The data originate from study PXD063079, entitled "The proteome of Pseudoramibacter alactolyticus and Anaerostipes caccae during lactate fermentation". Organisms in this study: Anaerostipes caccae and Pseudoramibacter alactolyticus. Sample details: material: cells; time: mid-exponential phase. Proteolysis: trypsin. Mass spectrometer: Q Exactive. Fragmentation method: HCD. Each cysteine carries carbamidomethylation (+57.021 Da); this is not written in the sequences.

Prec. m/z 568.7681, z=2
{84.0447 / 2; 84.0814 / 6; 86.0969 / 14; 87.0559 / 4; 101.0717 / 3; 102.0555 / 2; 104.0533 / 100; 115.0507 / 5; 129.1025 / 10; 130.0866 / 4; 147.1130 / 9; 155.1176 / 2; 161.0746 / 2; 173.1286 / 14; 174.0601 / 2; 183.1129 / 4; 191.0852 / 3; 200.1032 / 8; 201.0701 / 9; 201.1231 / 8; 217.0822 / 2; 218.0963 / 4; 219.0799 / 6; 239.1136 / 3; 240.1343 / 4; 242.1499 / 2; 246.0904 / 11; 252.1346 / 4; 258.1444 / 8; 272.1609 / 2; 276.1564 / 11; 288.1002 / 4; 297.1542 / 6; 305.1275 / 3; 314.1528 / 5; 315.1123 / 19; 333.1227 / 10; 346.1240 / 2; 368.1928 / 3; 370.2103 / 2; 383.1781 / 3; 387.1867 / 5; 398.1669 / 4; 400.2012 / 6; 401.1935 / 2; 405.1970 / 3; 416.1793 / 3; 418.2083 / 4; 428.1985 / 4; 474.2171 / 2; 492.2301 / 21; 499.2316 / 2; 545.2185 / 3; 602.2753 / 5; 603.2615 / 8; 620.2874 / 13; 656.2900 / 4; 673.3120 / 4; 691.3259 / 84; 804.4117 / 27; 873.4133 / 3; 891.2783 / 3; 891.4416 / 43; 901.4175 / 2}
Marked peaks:
* 147.1130 = y1 +K
* 276.1564 = y2 +E
* 405.1970 = y3 +E
* 492.2301 = y4 +S
* 620.2874 = y5 +Q
* 691.3259 = y6 +A
* 804.4117 = y7 +I
* 891.4416 = y8 +S
* 115.0507 = b2 +GG
* 246.0904 = b3 +M
* 333.1227 = b4 +S
* 129.1025 = y1-H2O
* 130.0866 = y1-NH3
* 258.1444 = y2-H2O
* 387.1867 = y3-H2O
* 474.2171 = y4-H2O
* 602.2753 = y5-H2O
* 603.2615 = y5-NH3
* 673.3120 = y6-H2O
* 315.1123 = b4-H2O
* 428.1985 = b5-H2O
* 499.2316 = b6-H2O
* 87.0559 = a2
* 218.0963 = a3
* 305.1275 = a4
* 173.1286 = int SI-CO
* 183.1129 = int SI-H2O
* 191.0852 = int MS-CO
* 200.1032 = int AQ
* 201.0701 = int MS-H2O
* 201.1231 = int SI
* 217.0822 = int SE
* 219.0799 = int MS
* 272.1609 = int SIA
* 346.1240 = int SEE
* 416.1793 = int AQSE
* 84.0447 = imm. E-H2O
* 84.0814 = imm. K-NH3
* 86.0969 = imm. L/I
* 101.0717 = imm. Q
* 102.0555 = imm. E
* 104.0533 = imm. M
Assignment: GGMSIAQSEEK
Estimated probability: 99%
Close rivals: nothing close
Chemical formula: C45H77N13O19S; Explained intensity: 88%; Bonds covered: 9 of 10; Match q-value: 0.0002; Protein: Pyruvate:ferredoxin oxidoreductase (nifJ, B0MBA7); Position in protein: 1083-1093; Neutral mass: 1135.522 Da; Order taken from the database: none